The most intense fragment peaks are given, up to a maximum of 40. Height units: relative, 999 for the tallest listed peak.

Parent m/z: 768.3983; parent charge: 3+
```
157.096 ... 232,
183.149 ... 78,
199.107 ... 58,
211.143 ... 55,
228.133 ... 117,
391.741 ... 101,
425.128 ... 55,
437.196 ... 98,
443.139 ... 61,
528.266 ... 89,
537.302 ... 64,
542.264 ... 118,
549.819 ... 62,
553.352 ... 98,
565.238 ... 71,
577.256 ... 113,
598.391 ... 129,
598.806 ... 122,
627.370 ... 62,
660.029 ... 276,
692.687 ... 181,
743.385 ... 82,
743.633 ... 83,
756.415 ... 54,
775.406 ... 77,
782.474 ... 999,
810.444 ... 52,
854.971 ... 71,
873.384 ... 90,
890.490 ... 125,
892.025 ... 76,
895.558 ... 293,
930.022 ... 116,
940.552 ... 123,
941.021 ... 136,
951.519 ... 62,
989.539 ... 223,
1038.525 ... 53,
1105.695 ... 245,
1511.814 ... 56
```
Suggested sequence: no reliable match

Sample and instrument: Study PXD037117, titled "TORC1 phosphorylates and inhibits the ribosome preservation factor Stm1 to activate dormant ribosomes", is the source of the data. Species listed for the study: Saccharomyces cerevisiae and Homo sapiens. The sample: extract: phosphopeptides (Fe(III)-IMAC enrichment). MS/MS acquired on Orbitrap Fusion Lumos.